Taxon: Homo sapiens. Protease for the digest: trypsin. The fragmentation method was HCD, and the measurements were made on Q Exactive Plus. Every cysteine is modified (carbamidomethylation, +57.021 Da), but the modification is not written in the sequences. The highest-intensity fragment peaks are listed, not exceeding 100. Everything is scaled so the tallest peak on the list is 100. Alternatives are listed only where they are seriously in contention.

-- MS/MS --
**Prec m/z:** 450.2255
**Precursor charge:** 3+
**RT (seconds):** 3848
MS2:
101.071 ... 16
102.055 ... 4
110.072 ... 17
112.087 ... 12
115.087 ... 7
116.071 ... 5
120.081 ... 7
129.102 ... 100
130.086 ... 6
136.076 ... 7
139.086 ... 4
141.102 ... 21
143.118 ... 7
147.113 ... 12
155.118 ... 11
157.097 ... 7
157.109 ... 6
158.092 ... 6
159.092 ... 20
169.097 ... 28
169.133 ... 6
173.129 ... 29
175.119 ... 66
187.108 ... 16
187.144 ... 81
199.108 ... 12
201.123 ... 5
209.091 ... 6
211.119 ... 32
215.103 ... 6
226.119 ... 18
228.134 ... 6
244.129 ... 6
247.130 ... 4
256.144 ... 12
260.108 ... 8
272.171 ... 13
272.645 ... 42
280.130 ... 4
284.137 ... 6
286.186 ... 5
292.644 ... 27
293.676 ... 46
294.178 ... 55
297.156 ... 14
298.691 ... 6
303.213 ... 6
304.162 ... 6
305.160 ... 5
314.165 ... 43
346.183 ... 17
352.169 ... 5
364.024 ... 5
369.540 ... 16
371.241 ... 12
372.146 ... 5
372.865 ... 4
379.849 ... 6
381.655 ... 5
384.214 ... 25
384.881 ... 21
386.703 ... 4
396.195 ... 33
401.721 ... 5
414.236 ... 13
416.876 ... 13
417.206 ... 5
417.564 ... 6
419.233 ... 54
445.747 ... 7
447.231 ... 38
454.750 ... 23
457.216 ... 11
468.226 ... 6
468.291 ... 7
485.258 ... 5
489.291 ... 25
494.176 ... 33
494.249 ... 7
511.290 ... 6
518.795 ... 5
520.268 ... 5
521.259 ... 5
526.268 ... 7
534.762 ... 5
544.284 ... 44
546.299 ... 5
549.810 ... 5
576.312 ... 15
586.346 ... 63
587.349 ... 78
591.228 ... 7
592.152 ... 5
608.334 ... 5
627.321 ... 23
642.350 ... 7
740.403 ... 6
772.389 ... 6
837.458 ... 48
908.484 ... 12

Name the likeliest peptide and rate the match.
VDKAPLT(ph)PTGNR
Match confidence: 0.99

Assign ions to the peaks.
y1 at 175.119 | y8-H3PO4++ at 419.233 | y8-H3PO4 at 837.458 | y5 at 544.284 | y6-H3PO4++ at 314.165 | y5++ at 272.645 | y4 at 447.231 | y9-H3PO4++ at 454.750 | y6-H3PO4 at 627.321 | y3 at 346.183 | a2 at 187.108 | y11-H3PO4++ at 576.312 | b4 at 414.236 | b5++ at 256.144 | b4-NH3++ at 199.108 | imm. R-NH3 at 112.087 | y5-H2O at 526.268 | y7-H3PO4 at 740.403 | b2 at 215.103 | b5 at 511.290 | y8++ at 468.226 | y1-NH3 at 158.092 | y1-H2O at 157.109 | precursor-H3PO4+++ at 417.564 | y10-H3PO4++ at 518.795 | y11+++ at 417.206